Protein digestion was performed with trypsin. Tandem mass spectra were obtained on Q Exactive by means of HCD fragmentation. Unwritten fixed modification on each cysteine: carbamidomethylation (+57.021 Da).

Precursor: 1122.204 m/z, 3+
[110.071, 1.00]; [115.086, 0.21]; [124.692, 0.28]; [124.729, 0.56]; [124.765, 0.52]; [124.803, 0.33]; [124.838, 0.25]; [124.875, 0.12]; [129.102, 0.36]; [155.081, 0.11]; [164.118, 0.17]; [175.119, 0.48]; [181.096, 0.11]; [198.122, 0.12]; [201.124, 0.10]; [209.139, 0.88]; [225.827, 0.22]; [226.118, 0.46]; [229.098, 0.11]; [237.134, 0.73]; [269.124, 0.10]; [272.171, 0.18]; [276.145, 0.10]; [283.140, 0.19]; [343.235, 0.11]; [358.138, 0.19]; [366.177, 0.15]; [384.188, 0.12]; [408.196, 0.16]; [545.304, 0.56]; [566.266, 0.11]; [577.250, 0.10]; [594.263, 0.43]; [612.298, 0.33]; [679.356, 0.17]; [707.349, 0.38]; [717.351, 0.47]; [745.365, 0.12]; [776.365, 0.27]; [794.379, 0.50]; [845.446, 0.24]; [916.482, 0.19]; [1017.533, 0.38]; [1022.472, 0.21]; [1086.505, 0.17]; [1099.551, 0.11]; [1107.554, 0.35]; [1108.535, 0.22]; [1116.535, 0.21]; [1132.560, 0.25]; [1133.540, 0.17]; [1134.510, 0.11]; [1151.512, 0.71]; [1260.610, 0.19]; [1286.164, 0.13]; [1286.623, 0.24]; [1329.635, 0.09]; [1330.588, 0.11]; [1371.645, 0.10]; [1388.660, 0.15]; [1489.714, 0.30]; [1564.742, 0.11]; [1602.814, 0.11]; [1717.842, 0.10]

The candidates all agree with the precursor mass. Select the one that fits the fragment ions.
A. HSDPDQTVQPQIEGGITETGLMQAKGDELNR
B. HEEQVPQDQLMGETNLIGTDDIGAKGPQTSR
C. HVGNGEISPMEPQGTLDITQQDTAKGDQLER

The peptide is HVGNGEISPMEPQGTLDITQQDTAKGDQLER (C). b and y ion matches: 1 for A, 2 for B and 22 for C.

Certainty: almost certain, 99%
Ions assigned: 110.071 [imm(H)] | 209.139 [a2] | 237.134 [b2] | 1151.512 [b11] | 545.304 [y4] | 794.379 [b8] | 175.119 [y1] | 717.351 [y6] | 226.118 [int. PQ] | 594.263 [b6] | 1017.533 [y9] | 707.349 [b7] | 1107.554 [y20^2+] | 612.298 [int. PQGTLD] | 1489.714 [y13] | 776.365 [b8-18] | 1132.560 [y10] | 845.446 [y7] | 1116.535 [parent-17^3+] | 1022.472 [b10] | 916.482 [y8] | 358.138 [int. GNGE] | 283.140 [int. PQG] | 1260.610 [y11] | 679.356 [a7] | 408.196 [b4] | 745.365 [y13^2+] | 198.122 [int. PQ-28] | 384.188 [int. PQGT] | 1602.814 [y14] | 1564.742 [y29^2+] | 566.266 [a6] | 276.145 [b3-18] | 1371.645 [y12-17] | 1717.842 [y15] | 201.124 [int. IS] | 1329.635 [y24^2+]